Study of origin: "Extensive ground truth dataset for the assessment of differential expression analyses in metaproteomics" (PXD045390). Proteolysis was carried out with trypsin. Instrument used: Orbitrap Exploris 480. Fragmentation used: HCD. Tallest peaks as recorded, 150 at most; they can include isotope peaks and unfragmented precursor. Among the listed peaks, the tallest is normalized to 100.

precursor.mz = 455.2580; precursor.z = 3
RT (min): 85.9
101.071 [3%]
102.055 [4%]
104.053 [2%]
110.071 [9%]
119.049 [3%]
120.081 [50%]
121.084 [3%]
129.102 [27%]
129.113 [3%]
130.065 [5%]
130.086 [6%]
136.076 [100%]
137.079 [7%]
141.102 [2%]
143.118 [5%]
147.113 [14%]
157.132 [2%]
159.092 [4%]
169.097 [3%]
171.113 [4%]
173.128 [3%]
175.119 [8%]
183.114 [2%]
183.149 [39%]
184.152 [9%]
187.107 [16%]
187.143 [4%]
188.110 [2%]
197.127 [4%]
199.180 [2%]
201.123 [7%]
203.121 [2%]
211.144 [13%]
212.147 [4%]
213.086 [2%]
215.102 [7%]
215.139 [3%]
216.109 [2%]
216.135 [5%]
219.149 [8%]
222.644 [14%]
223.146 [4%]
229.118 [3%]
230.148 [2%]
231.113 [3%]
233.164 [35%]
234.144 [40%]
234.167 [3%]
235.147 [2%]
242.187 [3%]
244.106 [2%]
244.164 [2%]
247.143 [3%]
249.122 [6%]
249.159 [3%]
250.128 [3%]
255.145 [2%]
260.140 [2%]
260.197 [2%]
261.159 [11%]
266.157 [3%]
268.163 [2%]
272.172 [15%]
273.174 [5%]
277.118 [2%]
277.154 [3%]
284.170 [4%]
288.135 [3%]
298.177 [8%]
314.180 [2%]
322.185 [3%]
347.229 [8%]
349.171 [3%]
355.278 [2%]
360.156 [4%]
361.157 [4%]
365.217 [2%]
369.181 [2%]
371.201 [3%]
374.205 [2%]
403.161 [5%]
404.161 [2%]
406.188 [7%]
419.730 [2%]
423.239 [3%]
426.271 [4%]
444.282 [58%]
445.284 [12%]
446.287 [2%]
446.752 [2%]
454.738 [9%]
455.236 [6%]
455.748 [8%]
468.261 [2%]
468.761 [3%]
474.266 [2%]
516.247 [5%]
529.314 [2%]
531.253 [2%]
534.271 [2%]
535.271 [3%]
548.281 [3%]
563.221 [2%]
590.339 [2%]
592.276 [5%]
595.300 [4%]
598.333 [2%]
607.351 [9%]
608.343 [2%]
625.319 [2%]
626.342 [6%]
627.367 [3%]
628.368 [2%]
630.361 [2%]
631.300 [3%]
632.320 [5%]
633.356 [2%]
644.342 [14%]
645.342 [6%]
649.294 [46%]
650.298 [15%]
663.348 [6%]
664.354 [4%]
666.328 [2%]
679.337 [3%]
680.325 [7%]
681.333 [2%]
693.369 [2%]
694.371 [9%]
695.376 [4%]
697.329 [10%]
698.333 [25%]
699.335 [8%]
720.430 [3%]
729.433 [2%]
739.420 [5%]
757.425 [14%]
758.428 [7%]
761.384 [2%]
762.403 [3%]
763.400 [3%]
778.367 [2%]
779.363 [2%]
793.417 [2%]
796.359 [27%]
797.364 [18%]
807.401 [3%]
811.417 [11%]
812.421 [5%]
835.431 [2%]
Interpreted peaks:
y1 147.113
y2 234.144
y3 347.229
y4 444.282
y4^2+ 222.644
y5 607.351
y6 720.430
b2 242.187
b4 529.314
b5 644.342
b6 757.425
y1-H2O 129.102
y1-NH3 130.086
y2-H2O 216.135
y4-H2O 426.271
b6-H2O 739.420
a6 729.433
internal-PLS 298.177
internal-LYP 374.205
internal-TWD 403.161
internal-TWDL 516.247
internal-KTWD 531.253
immonium Y 136.076
immonium W 159.092
immonium Y iso1 137.079
y4^2+ iso1 223.146
y2 iso1 235.147
internal-TWD iso1 404.161
y4 iso1 445.284
y4 iso2 446.287
b5 iso1 645.342
b6 iso1 758.428
Peptide candidates:
- LKTWDLYPLSK 99%
PTMs: none; Molecular formula: C66H102N14O17; Monoisotopic mass: 1362.7547 Da; Matched intensity: 36%; Precursor neutral mass: 1362.752 Da; Order taken from the database: L1-K2, T3-W4